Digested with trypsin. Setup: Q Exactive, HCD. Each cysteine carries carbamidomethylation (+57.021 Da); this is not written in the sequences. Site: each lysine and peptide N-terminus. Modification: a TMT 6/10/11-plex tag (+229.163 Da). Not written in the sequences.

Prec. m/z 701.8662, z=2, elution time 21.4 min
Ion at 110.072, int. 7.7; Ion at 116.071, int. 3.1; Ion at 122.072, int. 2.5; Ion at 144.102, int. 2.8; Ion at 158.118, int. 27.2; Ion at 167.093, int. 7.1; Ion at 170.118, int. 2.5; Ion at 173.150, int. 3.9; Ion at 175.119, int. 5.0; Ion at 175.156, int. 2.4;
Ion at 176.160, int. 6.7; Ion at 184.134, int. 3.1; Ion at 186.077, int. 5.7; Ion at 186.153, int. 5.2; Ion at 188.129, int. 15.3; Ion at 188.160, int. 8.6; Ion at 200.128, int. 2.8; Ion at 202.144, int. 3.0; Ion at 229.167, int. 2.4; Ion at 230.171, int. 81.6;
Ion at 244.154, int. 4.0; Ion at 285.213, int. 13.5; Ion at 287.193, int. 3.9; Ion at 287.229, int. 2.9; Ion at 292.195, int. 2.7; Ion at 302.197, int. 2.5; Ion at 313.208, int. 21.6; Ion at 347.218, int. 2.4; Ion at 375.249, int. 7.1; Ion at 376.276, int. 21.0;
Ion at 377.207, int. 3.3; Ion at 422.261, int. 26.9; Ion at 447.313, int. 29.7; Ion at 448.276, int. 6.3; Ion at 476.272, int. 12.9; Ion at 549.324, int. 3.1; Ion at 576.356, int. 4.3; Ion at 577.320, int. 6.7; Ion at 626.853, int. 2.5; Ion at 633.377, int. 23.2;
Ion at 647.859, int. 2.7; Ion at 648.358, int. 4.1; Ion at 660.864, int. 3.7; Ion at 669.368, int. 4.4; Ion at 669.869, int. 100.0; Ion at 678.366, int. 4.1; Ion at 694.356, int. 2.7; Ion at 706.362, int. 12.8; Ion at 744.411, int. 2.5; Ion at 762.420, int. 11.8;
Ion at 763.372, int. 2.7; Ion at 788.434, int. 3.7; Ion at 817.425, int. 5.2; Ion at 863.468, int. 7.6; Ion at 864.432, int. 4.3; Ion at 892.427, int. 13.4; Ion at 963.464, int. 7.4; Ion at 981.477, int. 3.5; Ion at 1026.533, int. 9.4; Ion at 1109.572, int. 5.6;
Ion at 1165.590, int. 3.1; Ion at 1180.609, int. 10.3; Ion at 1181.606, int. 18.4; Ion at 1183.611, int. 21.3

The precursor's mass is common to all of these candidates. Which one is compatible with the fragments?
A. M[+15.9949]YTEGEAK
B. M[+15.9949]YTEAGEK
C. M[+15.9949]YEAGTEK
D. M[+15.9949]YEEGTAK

Which one? A, M[+15.9949]YTEGEAK. Compare the matched b and y ions: 8 for A, 6 for B, 4 for C and 5 for D.

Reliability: 90%
Peak annotations:
230.171: tag ion
376.276: y1
377.207: b1
447.313: y2
476.272: b2-CH4SO
576.356: y3
577.320: b3-CH4SO
633.377: y4
669.869: prec-CH4SO++
706.362: b4-CH4SO
744.411: y5-H2O
762.420: y5
863.468: y6
892.427: b6-CH4SO
963.464: b7-CH4SO
1026.533: y7